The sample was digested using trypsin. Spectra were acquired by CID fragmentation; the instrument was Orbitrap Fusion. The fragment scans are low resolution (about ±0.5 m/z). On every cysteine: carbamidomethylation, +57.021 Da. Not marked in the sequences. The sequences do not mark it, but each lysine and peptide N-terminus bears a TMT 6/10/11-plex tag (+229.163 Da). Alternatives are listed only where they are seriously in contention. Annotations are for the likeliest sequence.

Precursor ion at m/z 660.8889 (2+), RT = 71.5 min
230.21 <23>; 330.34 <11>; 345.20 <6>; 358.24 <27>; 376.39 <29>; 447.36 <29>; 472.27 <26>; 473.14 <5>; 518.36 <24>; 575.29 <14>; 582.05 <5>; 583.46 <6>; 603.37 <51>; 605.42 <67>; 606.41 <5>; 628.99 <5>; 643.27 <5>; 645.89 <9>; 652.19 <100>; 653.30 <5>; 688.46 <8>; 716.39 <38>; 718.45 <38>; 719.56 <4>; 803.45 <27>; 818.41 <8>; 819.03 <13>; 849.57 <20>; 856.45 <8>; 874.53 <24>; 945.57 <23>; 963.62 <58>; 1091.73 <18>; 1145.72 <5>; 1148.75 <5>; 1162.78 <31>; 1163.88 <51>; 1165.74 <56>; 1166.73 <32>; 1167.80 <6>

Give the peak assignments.
y1 = 376.39, y2 = 447.36, y3 = 518.36, y4 = 605.42, y5 = 718.45, y6 = 849.57, y7 = 963.62, b1 = 358.24, b2 = 472.27, b3 = 603.37, b4 = 716.39, b5 = 803.45, b6 = 874.53, b7 = 945.57, b6-H2O = 856.45, a1 = 330.34, a3 = 575.29, a4 = 688.46, parent-H2O(2+) = 652.19, b2+i = 473.14, y4+i = 606.41, y5+i = 719.56

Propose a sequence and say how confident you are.
1. QNMLSAAK (secure)

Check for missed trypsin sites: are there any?
No missed sites.

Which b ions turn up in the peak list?
b1, b2, b3, b4, b5, b6 and b7.

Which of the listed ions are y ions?
y1, y2, y3, y4, y5, y6 and y7.